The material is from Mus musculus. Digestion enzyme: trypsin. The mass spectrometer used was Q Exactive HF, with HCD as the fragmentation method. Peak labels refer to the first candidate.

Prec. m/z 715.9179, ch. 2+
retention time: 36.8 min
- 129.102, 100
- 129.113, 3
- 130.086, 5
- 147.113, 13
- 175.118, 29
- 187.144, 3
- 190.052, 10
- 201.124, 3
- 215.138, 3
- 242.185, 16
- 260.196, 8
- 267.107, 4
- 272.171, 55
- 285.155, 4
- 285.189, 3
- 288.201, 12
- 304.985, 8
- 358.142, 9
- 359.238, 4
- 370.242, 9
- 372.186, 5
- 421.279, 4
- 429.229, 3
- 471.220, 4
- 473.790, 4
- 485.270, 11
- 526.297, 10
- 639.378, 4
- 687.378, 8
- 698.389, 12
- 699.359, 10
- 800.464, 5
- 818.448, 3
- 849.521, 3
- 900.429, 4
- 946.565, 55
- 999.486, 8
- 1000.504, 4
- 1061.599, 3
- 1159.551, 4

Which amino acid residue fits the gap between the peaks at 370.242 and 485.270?
The gap comes to 115.028. The residue that fits is aspartate (D), residue mass 115.027.

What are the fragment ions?
- 147.113: y1 +K
- 260.196: y2 +L
- 526.297: y4 +HE
- 639.378: y5 +I
- 849.521: y7 +PI
- 946.565: y8 +P
- 473.790: y8(2+)
- 1061.599: y9 +D
- 242.185: b2 +LK
- 370.242: b3 +Q
- 485.270: b4 +D
- 129.102: y1-H2O
- 130.086: y1-NH3
- 372.186: internal KQD
- 421.279: internal PPII
- 687.378: internal PPIIHE

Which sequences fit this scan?
LKQDPPIIHELK
Certainty: 99%
Alternative assignments: none